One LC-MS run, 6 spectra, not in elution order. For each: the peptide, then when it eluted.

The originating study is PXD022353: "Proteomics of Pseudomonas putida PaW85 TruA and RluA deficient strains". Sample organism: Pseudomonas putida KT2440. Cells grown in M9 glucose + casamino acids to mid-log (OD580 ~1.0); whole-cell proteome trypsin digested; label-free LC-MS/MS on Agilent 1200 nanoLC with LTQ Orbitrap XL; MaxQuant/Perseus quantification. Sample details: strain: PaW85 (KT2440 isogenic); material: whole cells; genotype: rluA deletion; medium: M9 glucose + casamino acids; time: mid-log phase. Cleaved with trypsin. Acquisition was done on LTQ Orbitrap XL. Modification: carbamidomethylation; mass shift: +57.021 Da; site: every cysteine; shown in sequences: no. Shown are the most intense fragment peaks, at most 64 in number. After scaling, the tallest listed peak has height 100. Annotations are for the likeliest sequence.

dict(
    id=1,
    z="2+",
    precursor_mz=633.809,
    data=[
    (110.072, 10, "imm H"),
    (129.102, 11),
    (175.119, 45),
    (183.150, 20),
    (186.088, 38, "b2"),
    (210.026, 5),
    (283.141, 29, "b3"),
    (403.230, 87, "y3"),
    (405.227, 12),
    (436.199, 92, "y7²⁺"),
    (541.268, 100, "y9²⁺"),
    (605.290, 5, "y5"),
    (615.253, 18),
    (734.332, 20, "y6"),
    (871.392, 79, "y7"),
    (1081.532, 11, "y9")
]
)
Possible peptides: {"ANPIHESDLRD": "99%"}
RT: 54.4 min

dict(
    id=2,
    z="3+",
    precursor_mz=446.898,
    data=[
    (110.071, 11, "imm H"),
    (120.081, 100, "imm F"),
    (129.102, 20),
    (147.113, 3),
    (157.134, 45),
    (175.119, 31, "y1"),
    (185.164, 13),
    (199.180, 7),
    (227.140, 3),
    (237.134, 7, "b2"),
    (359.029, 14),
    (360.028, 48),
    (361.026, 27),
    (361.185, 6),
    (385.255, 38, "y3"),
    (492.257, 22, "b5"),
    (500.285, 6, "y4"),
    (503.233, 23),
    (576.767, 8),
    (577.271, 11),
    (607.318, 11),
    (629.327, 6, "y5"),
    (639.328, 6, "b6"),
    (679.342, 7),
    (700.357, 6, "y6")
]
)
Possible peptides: {"HVSPAFAEDPLR": "99%"}
RT: 106.6 min

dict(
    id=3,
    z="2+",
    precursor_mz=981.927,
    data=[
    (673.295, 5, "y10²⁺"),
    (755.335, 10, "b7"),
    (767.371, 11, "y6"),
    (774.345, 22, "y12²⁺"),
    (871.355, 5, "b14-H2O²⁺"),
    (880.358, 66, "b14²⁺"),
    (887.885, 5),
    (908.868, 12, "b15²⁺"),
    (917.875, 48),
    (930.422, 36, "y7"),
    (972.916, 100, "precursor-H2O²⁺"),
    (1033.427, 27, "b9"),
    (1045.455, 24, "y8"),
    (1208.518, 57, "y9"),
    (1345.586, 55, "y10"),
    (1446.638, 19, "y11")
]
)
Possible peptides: {"ATQDTTHYDYYREDGK": "99%"}
RT: 58.3 min

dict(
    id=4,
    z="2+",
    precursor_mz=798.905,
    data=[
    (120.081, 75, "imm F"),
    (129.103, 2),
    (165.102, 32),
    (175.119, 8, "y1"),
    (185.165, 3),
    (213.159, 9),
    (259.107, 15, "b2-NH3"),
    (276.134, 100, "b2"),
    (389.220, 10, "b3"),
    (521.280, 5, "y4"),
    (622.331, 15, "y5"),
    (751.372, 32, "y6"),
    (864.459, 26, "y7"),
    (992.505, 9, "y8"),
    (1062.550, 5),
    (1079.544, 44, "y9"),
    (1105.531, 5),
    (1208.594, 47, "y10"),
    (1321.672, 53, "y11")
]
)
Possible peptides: {"FQIESQIETAFQR": "99%"}
RT: 182.8 min

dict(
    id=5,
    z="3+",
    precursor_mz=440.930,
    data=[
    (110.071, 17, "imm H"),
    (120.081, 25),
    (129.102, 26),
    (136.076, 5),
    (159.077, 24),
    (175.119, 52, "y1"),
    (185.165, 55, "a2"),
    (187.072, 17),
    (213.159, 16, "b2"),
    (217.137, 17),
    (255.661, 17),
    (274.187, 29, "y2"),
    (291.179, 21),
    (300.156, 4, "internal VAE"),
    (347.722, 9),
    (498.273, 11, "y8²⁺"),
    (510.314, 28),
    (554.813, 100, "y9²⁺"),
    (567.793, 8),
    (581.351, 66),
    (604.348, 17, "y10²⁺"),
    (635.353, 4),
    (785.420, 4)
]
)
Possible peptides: {"LVLVAERHEVR": "99%"}
RT: 62.8 min

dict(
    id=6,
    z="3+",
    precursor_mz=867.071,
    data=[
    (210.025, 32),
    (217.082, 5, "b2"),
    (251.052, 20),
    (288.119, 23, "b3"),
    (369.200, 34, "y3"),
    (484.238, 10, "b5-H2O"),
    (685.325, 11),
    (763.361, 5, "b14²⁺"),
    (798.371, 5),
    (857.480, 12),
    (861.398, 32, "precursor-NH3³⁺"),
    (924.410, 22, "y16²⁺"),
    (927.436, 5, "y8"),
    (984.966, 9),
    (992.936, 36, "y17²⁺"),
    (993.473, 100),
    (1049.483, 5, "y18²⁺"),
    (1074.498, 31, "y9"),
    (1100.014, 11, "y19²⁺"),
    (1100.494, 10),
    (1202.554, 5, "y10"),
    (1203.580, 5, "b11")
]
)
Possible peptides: {"SEALTIHHDQAGHQFETNVDGHR": "99%"}
RT: 69.0 min